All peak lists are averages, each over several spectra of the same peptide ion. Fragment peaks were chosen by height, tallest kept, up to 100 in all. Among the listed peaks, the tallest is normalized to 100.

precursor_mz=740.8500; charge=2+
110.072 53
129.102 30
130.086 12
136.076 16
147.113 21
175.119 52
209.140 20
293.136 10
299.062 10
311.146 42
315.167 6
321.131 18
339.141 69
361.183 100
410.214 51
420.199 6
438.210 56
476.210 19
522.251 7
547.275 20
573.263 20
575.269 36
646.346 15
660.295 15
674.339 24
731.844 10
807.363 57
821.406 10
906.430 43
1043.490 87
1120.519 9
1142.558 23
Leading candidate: GGSHVHVFSPN[Deamidated]GER (confident, 99%)
Mods: deamidation on N11; Calculated monoisotopic mass: 1479.6855 Da; Explained intensity: 87%; Bonds covered: 9 of 13; Source protein: Uncharacterized protein YidR (yidR, P31455); Protein positions: 136-149; Residues whose order the peaks leave open: G1-H4, G12-E13
Peaks accounted for: 175.12 = y1, 361.18 = y3, 476.21 = y4, 573.26 = y5, 660.30 = y6, 807.36 = y7, 906.43 = y8, 1043.49 = y9, 522.25 = y9²⁺, 1142.56 = y10, 339.14 = b4, 438.21 = b5, 575.27 = b6, 674.34 = b7, 821.41 = b8, 1120.52 = b11, 321.13 = b4-H2O, 420.20 = b5-H2O, 311.15 = a4, 410.21 = a5, 547.28 = a6, 646.35 = a7, 731.84 = p-H2O²⁺, 110.07 = H immonium

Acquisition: The sample analysed here came from Escherichia coli. The fragments were produced by HCD.